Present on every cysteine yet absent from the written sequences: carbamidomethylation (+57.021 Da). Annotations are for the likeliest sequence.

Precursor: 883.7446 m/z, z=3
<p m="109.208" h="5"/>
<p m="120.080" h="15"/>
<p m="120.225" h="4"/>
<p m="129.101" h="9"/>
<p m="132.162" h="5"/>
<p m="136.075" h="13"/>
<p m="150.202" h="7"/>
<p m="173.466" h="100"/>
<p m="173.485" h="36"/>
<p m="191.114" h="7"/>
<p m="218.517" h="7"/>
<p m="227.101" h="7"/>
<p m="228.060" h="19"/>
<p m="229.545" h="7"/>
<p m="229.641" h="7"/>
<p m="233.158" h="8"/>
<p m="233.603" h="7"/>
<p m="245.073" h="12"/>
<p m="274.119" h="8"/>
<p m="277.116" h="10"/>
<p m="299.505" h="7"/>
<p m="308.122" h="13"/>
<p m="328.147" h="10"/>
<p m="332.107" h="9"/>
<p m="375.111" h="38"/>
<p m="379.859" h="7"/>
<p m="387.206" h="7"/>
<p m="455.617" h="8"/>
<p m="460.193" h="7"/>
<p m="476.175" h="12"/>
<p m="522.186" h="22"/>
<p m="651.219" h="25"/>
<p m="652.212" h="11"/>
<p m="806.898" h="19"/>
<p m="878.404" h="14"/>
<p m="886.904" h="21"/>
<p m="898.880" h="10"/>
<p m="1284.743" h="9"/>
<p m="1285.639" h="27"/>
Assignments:
- 120.080: immonium F
- 129.101: y1-H2O
- 228.060: b2-H2O
- 328.147: internal PET
- 375.111: b3
- 522.186: b4
- 651.219: b5
- 806.898: y15++
- 878.404: y16-NH3++
- 886.904: y16++
- 1285.639: y12
Interpretation: (carb)-SDEFELICPETPGQTVEHTAFAK
Estimated probability: 0.40
Precursor neutral mass: 2648.212 Da

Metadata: Organism: Labeo rohita. Sample details: material: intestine tissue; treatment: vehicle (PBS injection); time: 48 hours post infection. Proteins were digested with trypsin. Instrument and fragmentation method: Orbitrap Fusion, HCD.